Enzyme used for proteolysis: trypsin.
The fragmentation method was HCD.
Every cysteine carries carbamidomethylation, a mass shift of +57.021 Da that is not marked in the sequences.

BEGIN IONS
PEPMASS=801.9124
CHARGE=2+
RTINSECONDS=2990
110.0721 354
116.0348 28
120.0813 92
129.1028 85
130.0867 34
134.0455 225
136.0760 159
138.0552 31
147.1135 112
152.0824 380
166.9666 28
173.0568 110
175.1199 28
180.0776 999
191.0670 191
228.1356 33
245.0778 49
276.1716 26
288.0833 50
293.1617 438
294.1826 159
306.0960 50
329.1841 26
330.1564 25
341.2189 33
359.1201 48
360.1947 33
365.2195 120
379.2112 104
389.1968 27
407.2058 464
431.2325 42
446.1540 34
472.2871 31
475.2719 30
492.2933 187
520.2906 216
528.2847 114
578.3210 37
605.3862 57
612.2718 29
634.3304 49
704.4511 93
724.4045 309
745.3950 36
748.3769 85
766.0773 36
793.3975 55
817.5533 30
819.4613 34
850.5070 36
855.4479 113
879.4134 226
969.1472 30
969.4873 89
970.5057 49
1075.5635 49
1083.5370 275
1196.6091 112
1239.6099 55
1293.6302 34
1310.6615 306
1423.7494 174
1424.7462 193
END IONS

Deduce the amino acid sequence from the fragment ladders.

The neutral mass of the precursor (m/z 801.9124, 2+) is 1601.810 Da.

y series (read from the C-terminus; start 19.018, water plus a proton):
y1 147.1135: +128.0957 = K
y2 294.1826: +147.0691 = F
y3 365.2195: +71.0369 = A
y4 528.2847: +163.0652 = Y
y6 724.4045: +196.1198 = possibly P + V (order not shown)
y7 855.4479: +131.0434 = M
y8 969.4873: +114.0394 = N
y9 1083.5370: +114.0497 = N
y10 1196.6091: +113.0721 = L/I
y11 1310.6615: +114.0524 = N
y12 1423.7494: +113.0879 = L/I
Final y -> MH+: 179.07 = H with the terminal +42.01

b ions read from the N-terminal end; the starting point is a proton (1.007):
b1 180.0776: +179.0703 = H with the terminal +42.01
b2 293.1617: +113.0841 = L/I
b3 407.2058: +114.0441 = N
b4 520.2906: +113.0848 = L/I
b5 634.3304: +114.0398 = N
b6 748.3769: +114.0465 = N
b7 879.4134: +131.0365 = M

These singly charged ions give only part of the sequence: [+42.0106]-HLNLNNM[196.1198 Da]YAFK. L stands for leucine or isoleucine, which have the same mass.

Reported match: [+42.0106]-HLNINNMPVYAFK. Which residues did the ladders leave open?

PV accounts for the 196.1198 gap (calc. 196.121).
The whole peptide comes to 1601.802 Da, against 1601.810 measured.

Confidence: 99%
Annotation: 110.0721 imm H | 120.0813 imm F | 129.1028 y1-H2O | 130.0867 y1-NH3 | 136.0760 imm Y | 147.1135 y1 | 152.0824 a1 | 180.0776 b1 | 228.1356 internal-LN | 276.1716 y2-H2O | 293.1617 b2 | 294.1826 y2 | 341.2189 internal-LNI | 360.1947 internal-PVY | 365.2195 y3 | 379.2112 a3 | 389.1968 b3-H2O | 407.2058 b3 | 431.2325 internal-PVYA | 492.2933 a4 | 520.2906 b4 | 528.2847 y4 | 634.3304 b5 | 724.4045 y6 | 748.3769 b6 | 793.3975 precursor-NH3 2+ | 855.4479 y7 | 879.4134 b7 | 969.4873 y8 | 1083.5370 y9 | 1196.6091 y10 | 1293.6302 y11-NH3 | 1310.6615 y11 | 1423.7494 y12 | 1424.7462 y12 13C